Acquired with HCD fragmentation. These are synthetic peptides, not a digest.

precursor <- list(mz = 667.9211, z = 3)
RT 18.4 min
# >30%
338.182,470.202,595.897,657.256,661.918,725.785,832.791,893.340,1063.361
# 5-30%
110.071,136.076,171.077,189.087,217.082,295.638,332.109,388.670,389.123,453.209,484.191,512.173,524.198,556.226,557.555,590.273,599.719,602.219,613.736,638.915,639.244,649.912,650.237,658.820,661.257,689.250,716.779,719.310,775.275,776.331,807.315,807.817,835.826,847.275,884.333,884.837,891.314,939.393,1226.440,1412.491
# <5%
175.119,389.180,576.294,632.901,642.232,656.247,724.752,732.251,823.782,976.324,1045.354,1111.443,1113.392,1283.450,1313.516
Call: SEDGYHSDGDYGEHDYR
Estimated probability: 99%
Modified residues: none
Chemical formula: C83H108N24O35
Calculated monoisotopic mass: 2000.7409 Da
Precursor mass error: +0.3 ppm
Observed mass: 2000.741 Da
Stretches of unproven order: G9-D10
Interpreted peaks: y1 175.119, y2 338.182, y3 453.209, y4 590.273, y4^2 295.638, y5 719.310, y6 776.331, y6^2 388.670, y7 939.393, y7^2 470.202, y9 1111.443, y9^2 556.226, y10^2 613.736, y11 1313.516, y11^2 657.256, y12^2 725.785, y13^2 807.315, y14^2 835.826, y14^3 557.555, y15^2 893.340, y15^3 595.897, y16^3 638.915, b2 217.082, b3 332.109, b6 689.250, b8 891.314, b10 1063.361, b12 1283.450, b12^2 642.232, b13 1412.491, b14^2 775.275, b15^2 832.791, y12-18^2 716.779, y15-18^2 884.333, y15-17^2 884.837, b10-18 1045.354, b15-18^2 823.782, a2 189.087, a6 661.257, precursor-18^3 661.918, imm(H) 110.071, imm(Y) 136.076, y16^3 M+1 639.244, y13^2 M+1 807.817